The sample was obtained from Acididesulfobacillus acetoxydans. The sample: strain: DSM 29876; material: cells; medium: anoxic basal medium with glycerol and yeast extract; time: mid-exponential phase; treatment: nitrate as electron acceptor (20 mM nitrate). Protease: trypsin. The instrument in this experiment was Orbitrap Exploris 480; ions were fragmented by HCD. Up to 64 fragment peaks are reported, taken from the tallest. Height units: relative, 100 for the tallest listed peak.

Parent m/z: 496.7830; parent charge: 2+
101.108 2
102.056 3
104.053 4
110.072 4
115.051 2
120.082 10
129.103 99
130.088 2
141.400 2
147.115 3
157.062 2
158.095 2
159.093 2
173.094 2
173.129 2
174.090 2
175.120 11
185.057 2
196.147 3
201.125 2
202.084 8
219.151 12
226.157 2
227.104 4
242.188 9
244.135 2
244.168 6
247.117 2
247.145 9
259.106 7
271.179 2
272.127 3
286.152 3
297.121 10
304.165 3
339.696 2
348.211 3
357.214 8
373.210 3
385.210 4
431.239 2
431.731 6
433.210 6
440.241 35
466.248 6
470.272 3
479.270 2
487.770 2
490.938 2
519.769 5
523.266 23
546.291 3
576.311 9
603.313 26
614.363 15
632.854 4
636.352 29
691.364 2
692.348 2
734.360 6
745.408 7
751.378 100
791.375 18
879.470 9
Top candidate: IKDLGYGAR
Chance of being right: 0.99
Runners-up: none close
PTMs: none
Elemental formula: C44H73N13O13
Monoisotopic mass: 991.5451 Da
Explained intensity: 43%
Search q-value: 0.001
Protein: Copper-exporting P-type ATPase (DEACI_1058, A0A8S0Y287)
Order not shown by the fragments: Y6-A8
Fragment ions: 751.378 = y7, 440.241 = y8^2+, 636.352 = y6, 523.266 = y5, 175.120 = y1, 879.470 = y8, 242.188 = b2, 357.214 = b3, 734.360 = y7-17, 466.248 = y4, 431.731 = y8-17^2+, 286.152 = y3-17, 101.108 = Imm-K, 487.770 = precursor-18^2+, 158.095 = y1-17, 431.239 = y8-18^2+
Probably mixed in: SNGMGIEER (2+, m/z 496.73): 202.084 = b2, 259.106 = b3, 304.165 = y2, 433.210 = y3, 546.291 = y4, 603.313 = y5, 791.375 = y7